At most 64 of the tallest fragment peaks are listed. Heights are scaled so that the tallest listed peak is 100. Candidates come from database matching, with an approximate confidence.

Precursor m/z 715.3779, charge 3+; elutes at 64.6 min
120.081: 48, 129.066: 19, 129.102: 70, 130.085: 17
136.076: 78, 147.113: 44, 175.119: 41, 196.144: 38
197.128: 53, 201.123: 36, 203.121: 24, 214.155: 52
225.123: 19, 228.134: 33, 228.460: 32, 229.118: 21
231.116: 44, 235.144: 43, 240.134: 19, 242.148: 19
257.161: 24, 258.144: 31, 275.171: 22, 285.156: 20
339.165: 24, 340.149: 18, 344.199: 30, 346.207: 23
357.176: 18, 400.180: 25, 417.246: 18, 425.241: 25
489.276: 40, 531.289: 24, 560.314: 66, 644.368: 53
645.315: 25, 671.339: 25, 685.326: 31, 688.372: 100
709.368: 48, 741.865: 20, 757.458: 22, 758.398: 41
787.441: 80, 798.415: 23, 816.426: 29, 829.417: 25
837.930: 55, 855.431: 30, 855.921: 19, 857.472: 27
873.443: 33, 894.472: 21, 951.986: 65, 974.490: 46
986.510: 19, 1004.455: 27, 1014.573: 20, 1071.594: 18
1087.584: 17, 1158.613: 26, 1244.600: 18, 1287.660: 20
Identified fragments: 129.102 = y1-H2O+, 951.986 = y16++, 837.930 = y14++, 644.368 = y6+, 214.155 = a2+, 120.081 = immonium F, 709.368 = precursor-H2O+++, 147.113 = y1+, 258.144 = y2-NH3+, 685.326 = b11-H2O++, 855.431 = b14-H2O++, 829.417 = y14-NH3++, 339.165 = b3-H2O+, 531.289 = y5+, 257.161 = y2-H2O+, 346.207 = y3+, 798.415 = b13-H2O++, 275.171 = y2+, 757.458 = y7+, 894.472 = y15++, 741.865 = b12-H2O++, 242.148 = b2+, 855.921 = b14-NH3++, 225.123 = b2-NH3+, 417.246 = y4+, 340.149 = b3-NH3+, 357.176 = b3+, 130.085 = y1-NH3+
Likeliest peptide: QLDIFDRQQNEILNAAQK, probability 99%
Modified residues: none
Precursor mass error: +4.5 ppm
Bond coverage: 10 of 17
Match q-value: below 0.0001
Taxon: Homo sapiens
Neutral mass: 2143.112 Da
Order not shown by the fragments: Q1-L2, F5-E11
Likely interfering peptide: MVIITGPPEAQFK [z=2] - 231.116 = b2+, 344.199 = b3+, 816.426 = y7+, 873.443 = y8+, 974.490 = y9+, 1087.584 = y10+

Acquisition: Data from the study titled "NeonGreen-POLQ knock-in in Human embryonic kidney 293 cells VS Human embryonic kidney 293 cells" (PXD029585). Sample organism: Homo sapiens. Peptides were produced with trypsin as the protease. Instrument and fragmentation method: Orbitrap Exploris 480, HCD.